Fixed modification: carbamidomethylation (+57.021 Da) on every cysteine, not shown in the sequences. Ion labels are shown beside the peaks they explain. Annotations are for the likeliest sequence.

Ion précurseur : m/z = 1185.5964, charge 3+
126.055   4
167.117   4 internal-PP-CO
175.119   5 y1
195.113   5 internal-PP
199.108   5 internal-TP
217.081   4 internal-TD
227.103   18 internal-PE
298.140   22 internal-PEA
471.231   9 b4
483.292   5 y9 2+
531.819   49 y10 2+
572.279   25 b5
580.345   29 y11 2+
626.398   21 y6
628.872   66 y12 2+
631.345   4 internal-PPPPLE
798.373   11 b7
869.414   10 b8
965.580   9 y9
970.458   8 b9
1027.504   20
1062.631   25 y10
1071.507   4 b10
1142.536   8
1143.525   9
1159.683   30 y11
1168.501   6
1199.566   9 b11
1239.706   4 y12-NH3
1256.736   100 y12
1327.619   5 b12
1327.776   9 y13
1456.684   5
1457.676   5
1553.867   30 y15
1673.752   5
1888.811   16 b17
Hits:
#1 RNAETPEATTQQETDTDLPEAPPPPLEPAVIAR	very strong
PTMs: none | Formula: C152H244N42O56 | Theoretical neutral mass: 3553.7536 Da | Error: +3.9 ppm | Intensity explained: 90% | Bond coverage: 17 of 32 | Source protein: Cell cycle and apoptosis regulator protein 2 (CCAR2, Q8N163) | Protein positions: 480-512

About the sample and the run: The sample was prepared from Homo sapiens. Sample details: clinical group: histologically normal; time: adult; material: CD4+ T cells; extract: basic reversed-phase peptide fractionation; method: basic reversed-phase fractionation, LTQ Orbitrap Elite; fraction: 16. Cleaved with trypsin. Note that fragmentation was by HCD.